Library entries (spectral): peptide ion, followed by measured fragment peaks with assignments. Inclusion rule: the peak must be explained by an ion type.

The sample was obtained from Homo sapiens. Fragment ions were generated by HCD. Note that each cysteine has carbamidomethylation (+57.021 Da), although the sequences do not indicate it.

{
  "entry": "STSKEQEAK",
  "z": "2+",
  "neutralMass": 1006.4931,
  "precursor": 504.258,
  "masses": [129.104,130.088,147.114,161.094,171.078,189.089,200.141,216.136,218.152,258.111,329.184,366.702,401.212,410.218,460.742,475.255,495.253,515.251,533.261,586.289,604.299,732.396,790.365,819.428,861.401],
  "heights": [70,22,39,36,16,33,10,22,72,19,9,12,15,77,45,16,41,11,11,16,58,33,30,100,11],
  "ion": ["y1-H2O","y1-NH3","y1","a2","b2-H2O","b2","y2-H2O","internal SK","y2","b3-H2O","y3-H2O","y6²⁺","y7-H2O²⁺","y7²⁺","y8²⁺","y4","p-H2O²⁺","b5-H2O","b5","y5-H2O","y5","y6","b7","y7","b8"]
}
Conf.: 99%

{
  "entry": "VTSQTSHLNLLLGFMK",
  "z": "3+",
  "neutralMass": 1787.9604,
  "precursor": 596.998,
  "masses": [110.072,120.082,129.103,147.113,173.129,183.114,201.125,216.098,278.155,425.226,482.247,595.329,687.391,708.415,742.904,785.930,786.424,794.934,821.493,845.458,935.547,1048.627,1049.630,1185.683],
  "heights": [20,49,16,21,72,15,50,14,30,14,38,40,28,17,21,12,17,100,15,62,30,16,16,13],
  "ion": ["H immonium","F immonium","y1-H2O","y1","a2","b2-H2O","b2","internal SQ","y2","y3","y4","y5","y12²⁺","y6","y13-NH3²⁺","y14-H2O²⁺","y14-NH3²⁺","y14²⁺","y7","y15²⁺","y8","y9","y9 iso1","y10"]
}
Conf.: 99%

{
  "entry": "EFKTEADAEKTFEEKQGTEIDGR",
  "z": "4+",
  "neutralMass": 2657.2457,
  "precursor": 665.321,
  "masses": [101.071,175.120,232.141,249.124,277.119,347.169,460.253,506.263,589.297,617.296,635.305,661.069,690.344,704.842,747.367,755.367,803.362,821.371,874.397,875.429,1003.441,1021.451],
  "heights": [12,7,100,37,13,16,24,8,20,12,8,8,13,9,63,20,19,16,8,26,15,14],
  "ion": ["Q immonium","y1","y2","a2","b2","y3","y4","b4","y5","b5-H2O","b5","p-NH3⁴⁺","y6","y12²⁺","y7","y13²⁺","b7-H2O","b7","b8-H2O","y8","b9-H2O","b9"]
}
Conf.: 99%

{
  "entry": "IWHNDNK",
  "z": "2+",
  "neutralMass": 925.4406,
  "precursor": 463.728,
  "masses": [110.073,129.103,147.113,159.092,261.157,272.177,314.146,324.146,367.137,398.674,407.187,490.227,553.219,609.271,627.288,813.369],
  "heights": [9,27,10,45,52,5,19,24,17,63,100,28,28,5,47,17],
  "ion": ["H immonium","y1-H2O","y1","W immonium","y2","a2","y5²⁺","internal WH","internal HND","y6-NH3²⁺","y6²⁺","y4","internal WHND","y5-H2O","y5","y6"]
}
Conf.: 98%